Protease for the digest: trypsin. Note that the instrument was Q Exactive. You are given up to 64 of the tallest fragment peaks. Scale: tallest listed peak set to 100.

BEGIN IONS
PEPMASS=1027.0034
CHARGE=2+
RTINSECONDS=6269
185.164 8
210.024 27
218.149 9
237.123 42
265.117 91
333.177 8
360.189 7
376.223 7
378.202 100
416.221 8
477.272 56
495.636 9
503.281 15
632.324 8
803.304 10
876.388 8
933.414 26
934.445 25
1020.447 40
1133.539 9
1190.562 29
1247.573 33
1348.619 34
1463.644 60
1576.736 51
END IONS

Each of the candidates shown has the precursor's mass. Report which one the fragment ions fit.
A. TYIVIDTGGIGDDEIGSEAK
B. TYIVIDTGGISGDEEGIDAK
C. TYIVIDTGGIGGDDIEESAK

Answer: B

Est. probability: 0.99
Fragment ions:
* 218.15 = y2+
* 237.12 = a2+
* 265.12 = b2+
* 333.18 = y3+
* 360.19 = b3-H2O+
* 376.22 = int(YIV)
* 378.20 = b3+
* 477.27 = b4+
* 503.28 = y5+
* 632.32 = y6+
* 876.39 = y8+
* 933.41 = y9+
* 1020.45 = y10+
* 1133.54 = y11+
* 1190.56 = y12+
* 1247.57 = y13+
* 1348.62 = y14+
* 1463.64 = y15+
* 1576.74 = y16+